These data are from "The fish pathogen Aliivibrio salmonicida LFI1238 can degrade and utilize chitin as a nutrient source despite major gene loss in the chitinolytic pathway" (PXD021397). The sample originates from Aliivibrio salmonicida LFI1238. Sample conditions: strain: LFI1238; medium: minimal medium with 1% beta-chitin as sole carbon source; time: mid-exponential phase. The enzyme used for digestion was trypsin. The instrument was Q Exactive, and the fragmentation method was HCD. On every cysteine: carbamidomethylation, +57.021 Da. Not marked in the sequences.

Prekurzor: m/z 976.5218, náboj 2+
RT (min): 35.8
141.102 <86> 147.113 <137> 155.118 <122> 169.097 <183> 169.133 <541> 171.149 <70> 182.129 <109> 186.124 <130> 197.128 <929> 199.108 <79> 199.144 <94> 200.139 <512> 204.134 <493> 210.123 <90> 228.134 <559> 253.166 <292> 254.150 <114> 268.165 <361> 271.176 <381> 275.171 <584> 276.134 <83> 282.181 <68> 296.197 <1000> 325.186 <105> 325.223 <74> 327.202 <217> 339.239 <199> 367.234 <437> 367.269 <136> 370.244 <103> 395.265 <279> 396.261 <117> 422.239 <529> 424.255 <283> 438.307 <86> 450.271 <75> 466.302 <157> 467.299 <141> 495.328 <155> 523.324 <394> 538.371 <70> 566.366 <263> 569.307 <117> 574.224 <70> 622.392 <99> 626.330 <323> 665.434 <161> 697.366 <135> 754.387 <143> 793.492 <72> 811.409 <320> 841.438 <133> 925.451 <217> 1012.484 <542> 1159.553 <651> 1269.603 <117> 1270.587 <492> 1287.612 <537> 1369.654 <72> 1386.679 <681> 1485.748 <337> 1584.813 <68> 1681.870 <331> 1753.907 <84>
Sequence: AKAPVVVQFSNGGAGFFAGK
Certainty: 99%
PTMs: none; Chemical formula: C91H138N24O24; Matched intensity: 88%; Backbone bonds with an ion: 18 of 19; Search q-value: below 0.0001; Source protein: Fructose-bisphosphate aldolase (fbaA, B6EMW3); Residues: 53-72; Protein's organism: Aliivibrio salmonicida; Residues the ladder does not order: A1-K2
Peak labels:
141.102 → internal AP-CO
147.113 → y1
169.097 → internal AP
169.133 → internal PV-CO
171.149 → internal VV-CO
182.129 → b2-H2O
186.124 → y2-H2O
197.128 → internal PV
199.144 → internal VV
200.139 → b2
204.134 → y2
228.134 → internal VQ
253.166 → b3-H2O
254.150 → b3-NH3
268.165 → internal APV
271.176 → b3
275.171 → y3
276.134 → internal QF
296.197 → internal PVV
327.202 → internal VVQ
367.234 → internal APVV
395.265 → internal PVVV
396.261 → internal KAPV
422.239 → y4
450.271 → b5-NH3
467.299 → b5
523.324 → internal PVVVQ
538.371 → a6
566.366 → b6
569.307 → y5
626.330 → y6
665.434 → b7
697.366 → y7
754.387 → y8
793.492 → b8
811.409 → y9
841.438 → y17++
925.451 → y10
1012.484 → y11
1159.553 → y12
1269.603 → y13-H2O
1270.587 → y13-NH3
1287.612 → y13
1369.654 → y14-NH3
1386.679 → y14
1485.748 → y15
1584.813 → y16
1681.870 → y17